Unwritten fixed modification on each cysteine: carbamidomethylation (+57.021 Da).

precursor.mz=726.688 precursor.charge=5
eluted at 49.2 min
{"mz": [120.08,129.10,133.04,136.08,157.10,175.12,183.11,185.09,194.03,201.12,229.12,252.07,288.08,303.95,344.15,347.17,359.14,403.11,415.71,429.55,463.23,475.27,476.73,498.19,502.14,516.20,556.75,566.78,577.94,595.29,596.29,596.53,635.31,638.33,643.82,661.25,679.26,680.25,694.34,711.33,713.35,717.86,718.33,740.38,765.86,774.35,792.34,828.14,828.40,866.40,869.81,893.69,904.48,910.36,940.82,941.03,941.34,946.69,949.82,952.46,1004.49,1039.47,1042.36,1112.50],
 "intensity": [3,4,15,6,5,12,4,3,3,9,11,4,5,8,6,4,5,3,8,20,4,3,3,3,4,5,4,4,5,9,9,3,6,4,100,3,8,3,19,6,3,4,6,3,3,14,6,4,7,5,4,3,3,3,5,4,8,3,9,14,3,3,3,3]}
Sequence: LDDGDYLCDDGCHN[Deamidated]SCPSCTPGQTQHYKGDR (80%) or LDDGDYLCDDGCHNSCPSCTPGQTQHYKGDR via the M+1 peak (10%)
Source protein: Mucin-2 (Fcgbp, E9Q9C6)
Organism: Mus musculus
Fragment matches (first sequence): 643.82 -> y11(2+); 429.55 -> y11(3+); 694.34 -> y12(2+); 133.04 -> imm(C(cam)); 774.35 -> y13(2+); 175.12 -> y1; 229.12 -> b2; 201.12 -> a2; 949.82 -> b16(2+); 595.29 -> y10(2+); 679.26 -> b6; 635.31 -> y11-NH3(2+); 136.08 -> imm(Y); 792.34 -> b7; 344.15 -> b3; 577.94 -> y15(3+); 157.10 -> internal-PS-CO; 516.20 -> b5; 359.14 -> internal-CTP; 288.08 -> internal-DDG; 940.82 -> b16-H2O(2+); 866.40 -> y15(2+); 347.17 -> y3; 869.81 -> b15(2+); 638.33 -> y5; 566.78 -> y9(2+); 463.23 -> y12(3+); 403.11 -> internal-DDGD; 946.69 -> y24(3+); 185.09 -> internal-PS; 498.19 -> b5-H2O; 475.27 -> y4; 661.25 -> b6-H2O; 1004.49 -> y8

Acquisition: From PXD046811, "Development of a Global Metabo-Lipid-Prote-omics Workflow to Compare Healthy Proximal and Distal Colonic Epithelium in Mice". The sample comes from Mus musculus. Experimental condition: genotype: wild type; health: healthy. The sample was digested using trypsin. Note that the data were acquired on Q Exactive HF-X with HCD fragmentation.